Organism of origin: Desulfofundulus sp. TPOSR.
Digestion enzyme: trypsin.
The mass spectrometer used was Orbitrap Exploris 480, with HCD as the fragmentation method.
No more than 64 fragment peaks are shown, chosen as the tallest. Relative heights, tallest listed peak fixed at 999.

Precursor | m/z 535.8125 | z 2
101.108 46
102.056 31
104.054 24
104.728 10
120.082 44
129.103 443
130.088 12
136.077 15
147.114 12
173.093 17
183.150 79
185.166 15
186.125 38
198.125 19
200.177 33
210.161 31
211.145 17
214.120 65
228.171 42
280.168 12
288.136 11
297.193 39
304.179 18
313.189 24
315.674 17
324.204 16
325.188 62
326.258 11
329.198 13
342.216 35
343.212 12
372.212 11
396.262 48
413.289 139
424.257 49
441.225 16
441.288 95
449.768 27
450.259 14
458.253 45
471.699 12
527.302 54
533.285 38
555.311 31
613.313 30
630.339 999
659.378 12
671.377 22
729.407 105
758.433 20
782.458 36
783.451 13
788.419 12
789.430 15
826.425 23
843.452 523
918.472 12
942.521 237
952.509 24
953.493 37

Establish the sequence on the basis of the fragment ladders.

Precursor m/z = 535.8125, charge = 2+, neutral mass = 1069.610 Da.

y fragments, read from the C-terminus, starting with one water and one proton (19.018):
y2 173.093: +154.075 = possibly G + P (order not shown)
y3 329.198: +156.105 = R
y5 533.285: +204.087 = possibly F + G (order not shown)
y6 630.339: +97.054 = P
y7 729.407: +99.068 = V
y8 843.452: +114.045 = N
y9 942.521: +99.069 = V
Spacing between the final y ion and MH+: 128.10 = K

b series, reading in from the N-terminus, initial value a proton (1.007):
b2 228.171: +227.164 = possibly K + V (order not shown)
b3 342.216: +114.045 = N
b4 441.288: +99.072 = V

Reading, N- to C-terminus: KVNVP<gap 204.087>R<gap 154.075> (unresolved stretches are given as masses).

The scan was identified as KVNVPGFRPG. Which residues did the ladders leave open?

GF weighs 204.090, for the gap of 204.087.
PG weighs 154.074, for the gap of 154.075.
Whole peptide: calculated 1069.603 Da, measured 1069.610.

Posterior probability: 99%
Fragment matches: 630.339 y6, 843.452 y8, 942.521 y9, 413.289 a4, 729.407 y7, 441.288 b4, 214.120 int(VN), 325.188 b3-NH3, 527.302 precursor-NH3 2+, 424.257 b4-NH3, 101.108 a1, 458.253 y4-H2O, 120.082 imm(F), 228.171 b2, 186.125 int(VN-CO), 533.285 y5, 342.216 b3, 200.177 a2, 210.161 b2-H2O, 555.311 int(PGFRP), 613.313 y6-NH3, 449.768 b8 2+, 313.189 int(VNV), 826.425 y8-NH3, 304.179 int(FR), 211.145 b2-NH3, 315.674 y6 2+, 173.093 y2, 324.204 b3-H2O, 329.198 y3